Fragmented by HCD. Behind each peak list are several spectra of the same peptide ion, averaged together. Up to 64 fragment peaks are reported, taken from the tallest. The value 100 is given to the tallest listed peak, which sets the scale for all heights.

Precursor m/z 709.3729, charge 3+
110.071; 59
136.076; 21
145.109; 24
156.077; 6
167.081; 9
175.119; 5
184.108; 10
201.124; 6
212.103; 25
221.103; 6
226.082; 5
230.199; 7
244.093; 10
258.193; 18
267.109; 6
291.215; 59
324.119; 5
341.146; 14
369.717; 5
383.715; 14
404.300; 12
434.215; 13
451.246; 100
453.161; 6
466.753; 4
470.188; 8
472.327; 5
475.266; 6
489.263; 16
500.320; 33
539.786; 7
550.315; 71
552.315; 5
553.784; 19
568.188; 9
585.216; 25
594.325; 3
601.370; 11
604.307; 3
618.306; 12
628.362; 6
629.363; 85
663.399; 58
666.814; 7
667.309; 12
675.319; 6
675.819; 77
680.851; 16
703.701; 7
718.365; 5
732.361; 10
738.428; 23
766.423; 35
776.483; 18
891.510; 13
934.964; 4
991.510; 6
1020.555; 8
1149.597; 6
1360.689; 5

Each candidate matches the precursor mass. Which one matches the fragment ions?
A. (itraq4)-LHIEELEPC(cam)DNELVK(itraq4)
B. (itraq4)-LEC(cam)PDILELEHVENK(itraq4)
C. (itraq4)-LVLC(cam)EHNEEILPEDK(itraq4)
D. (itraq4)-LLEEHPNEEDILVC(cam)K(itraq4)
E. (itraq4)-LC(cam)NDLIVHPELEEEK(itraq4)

(itraq4)-LLEEHPNEEDILVC(cam)K(itraq4), option D.

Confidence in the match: 99%
Assigned peaks: 291.215 (y(1)) | 451.246 (y(2)) | 550.315 (y(3)) | 663.399 (y(4)) | 776.483 (y(5)) | 891.510 (y(6)) | 1020.555 (y(7)) | 1149.597 (y(8)) | 1360.689 (y(10)) | 680.851 (y(10)²⁺) | 934.964 (y(14)²⁺) | 258.193 (b(1)) | 500.320 (b(3)) | 629.363 (b(4)) | 766.423 (b(5)) | 383.715 (b(5)²⁺) | 489.263 (b(7)²⁺) | 553.784 (b(8)²⁺) | 618.306 (b(9)²⁺) | 675.819 (b(10)²⁺) | 732.361 (b(11)²⁺) | 434.215 (y(2)-NH3) | 666.814 (b(10)-H2O²⁺) | 667.309 (b(10)-NH3²⁺) | 230.199 (a(1)) | 472.327 (a(3)) | 601.370 (a(4)) | 738.428 (a(5)) | 703.701 (prec-NH3³⁺) | 184.108 (int. PN-CO) | 212.103 (int. PN) | 226.082 (int. NE-H2O) | 244.093 (int. NE) | 267.109 (int. EH) | 341.146 (int. PNE) | 470.188 (int. PNEE) | 585.216 (int. PNEED) | 110.071 (immonium H) | 145.109 (whole tag)